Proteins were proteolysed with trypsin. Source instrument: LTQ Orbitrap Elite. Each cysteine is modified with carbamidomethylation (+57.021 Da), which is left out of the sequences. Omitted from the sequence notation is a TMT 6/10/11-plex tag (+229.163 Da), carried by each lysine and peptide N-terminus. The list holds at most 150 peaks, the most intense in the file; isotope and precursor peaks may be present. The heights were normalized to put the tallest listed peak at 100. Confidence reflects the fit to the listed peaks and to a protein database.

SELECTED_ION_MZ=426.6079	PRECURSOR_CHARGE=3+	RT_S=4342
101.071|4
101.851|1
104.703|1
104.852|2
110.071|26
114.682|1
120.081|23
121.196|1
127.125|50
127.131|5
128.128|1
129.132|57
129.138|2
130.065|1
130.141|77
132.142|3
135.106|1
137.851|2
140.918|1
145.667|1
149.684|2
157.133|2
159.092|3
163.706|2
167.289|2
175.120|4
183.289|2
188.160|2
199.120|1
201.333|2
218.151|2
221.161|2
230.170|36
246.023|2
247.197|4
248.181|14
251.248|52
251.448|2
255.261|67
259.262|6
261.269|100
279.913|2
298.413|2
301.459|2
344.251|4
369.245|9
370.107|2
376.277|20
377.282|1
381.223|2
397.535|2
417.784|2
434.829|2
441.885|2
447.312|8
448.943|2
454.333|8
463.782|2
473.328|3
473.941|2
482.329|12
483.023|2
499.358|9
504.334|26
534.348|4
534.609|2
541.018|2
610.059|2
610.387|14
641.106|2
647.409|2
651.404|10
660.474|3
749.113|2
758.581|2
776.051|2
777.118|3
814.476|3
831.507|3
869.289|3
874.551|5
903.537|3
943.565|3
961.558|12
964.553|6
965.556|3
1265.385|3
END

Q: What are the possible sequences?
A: RIQFGAK
Reliability: 98%

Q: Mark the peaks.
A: 130.14 (reporter), 129.13 (reporter), 127.13 (reporter), 230.17 (cleaved tag), 504.33 (y3), 120.08 (immonium F), 376.28 (y1), 610.39 (b3-NH3), 482.33 (b2-NH3), 651.40 (y4), 499.36 (b2), 447.31 (y2), 127.13 (reporter), 101.07 (immonium Q), 831.51 (b5), 814.48 (b5-NH3), 129.14 (reporter), 128.13 (reporter), 377.28 (y1 M+1)

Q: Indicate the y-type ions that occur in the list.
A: y1, y2, y3 and y4.

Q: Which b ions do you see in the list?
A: b2 and b5.